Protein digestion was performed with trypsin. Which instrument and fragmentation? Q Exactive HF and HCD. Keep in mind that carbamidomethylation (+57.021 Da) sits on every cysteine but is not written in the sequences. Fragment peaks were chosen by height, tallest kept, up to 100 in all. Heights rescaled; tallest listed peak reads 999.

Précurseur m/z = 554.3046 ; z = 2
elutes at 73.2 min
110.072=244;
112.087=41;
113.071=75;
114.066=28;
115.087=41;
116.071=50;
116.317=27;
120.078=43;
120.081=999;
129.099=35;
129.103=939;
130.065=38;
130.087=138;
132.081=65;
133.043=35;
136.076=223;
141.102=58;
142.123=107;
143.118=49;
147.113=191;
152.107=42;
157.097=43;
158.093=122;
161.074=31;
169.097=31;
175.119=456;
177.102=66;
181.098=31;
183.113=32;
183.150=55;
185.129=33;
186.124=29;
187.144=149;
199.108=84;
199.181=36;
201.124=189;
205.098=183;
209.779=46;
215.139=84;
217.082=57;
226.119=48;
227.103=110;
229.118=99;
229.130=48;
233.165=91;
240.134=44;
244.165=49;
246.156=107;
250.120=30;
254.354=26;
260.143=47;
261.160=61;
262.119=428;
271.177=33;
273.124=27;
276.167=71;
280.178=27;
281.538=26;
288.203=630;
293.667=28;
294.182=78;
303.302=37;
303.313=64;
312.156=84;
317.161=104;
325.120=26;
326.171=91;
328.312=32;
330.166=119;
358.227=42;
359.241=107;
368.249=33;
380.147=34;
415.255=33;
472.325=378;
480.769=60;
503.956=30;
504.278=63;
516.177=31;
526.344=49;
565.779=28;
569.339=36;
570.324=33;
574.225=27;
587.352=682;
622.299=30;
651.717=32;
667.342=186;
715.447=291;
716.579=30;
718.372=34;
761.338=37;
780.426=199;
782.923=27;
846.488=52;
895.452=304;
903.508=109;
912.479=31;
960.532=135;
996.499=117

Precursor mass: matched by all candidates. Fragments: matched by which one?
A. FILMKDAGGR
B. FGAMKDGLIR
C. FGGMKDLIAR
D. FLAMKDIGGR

FGGMKDLIAR, candidate C. Matched b and y ions stand at 4 for A, 6 for B, 14 for C and 4 for D.

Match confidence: 0.99
Explained peaks: 175.119 (y1) | 246.156 (y2) | 359.241 (y3) | 472.325 (y4) | 587.352 (y5) | 294.182 (y5++) | 715.447 (y6) | 358.227 (y6++) | 846.488 (y7) | 903.508 (y8) | 960.532 (y9) | 480.769 (y9++) | 205.098 (b2) | 262.119 (b3) | 158.093 (y1-NH3) | 229.130 (y2-NH3) | 569.339 (y5-H2O) | 570.324 (y5-NH3) | 177.102 (a2) | 112.087 (R-NH3 immonium) | 120.081 (F immonium)